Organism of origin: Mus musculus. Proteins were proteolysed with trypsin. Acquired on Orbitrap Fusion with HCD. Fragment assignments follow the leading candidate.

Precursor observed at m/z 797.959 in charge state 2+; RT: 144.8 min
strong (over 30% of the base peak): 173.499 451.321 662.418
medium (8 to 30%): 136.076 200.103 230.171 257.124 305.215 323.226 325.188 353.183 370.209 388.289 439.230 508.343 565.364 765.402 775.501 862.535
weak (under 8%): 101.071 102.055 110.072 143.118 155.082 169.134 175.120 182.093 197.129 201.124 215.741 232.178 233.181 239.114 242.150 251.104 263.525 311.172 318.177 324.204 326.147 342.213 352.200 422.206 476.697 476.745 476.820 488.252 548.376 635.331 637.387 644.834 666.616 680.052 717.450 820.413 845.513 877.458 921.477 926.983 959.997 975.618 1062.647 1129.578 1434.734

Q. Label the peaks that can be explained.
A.
101.071,a1
136.076,immonium Y
182.093,b2-H2O
200.103,b2
201.124,internal SI
239.114,b3-H2O
242.150,internal AGL
251.104,internal YS
257.124,b3
305.215,tag ion
325.188,internal LPN
342.213,a4
352.200,b4-H2O
353.183,b4-NH3
370.209,b4
451.321,y1
565.364,y2
662.418,y3
775.501,y4
845.513,y5-NH3
862.535,y5
975.618,y6
1062.647,y7

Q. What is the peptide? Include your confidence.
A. QAGLYSISLPNK(tmtpro)
Posterior probability: 99%
Alternatives: n/a

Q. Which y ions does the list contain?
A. y1, y2, y3, y4, y5, y6 and y7.

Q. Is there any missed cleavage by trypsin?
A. It has none.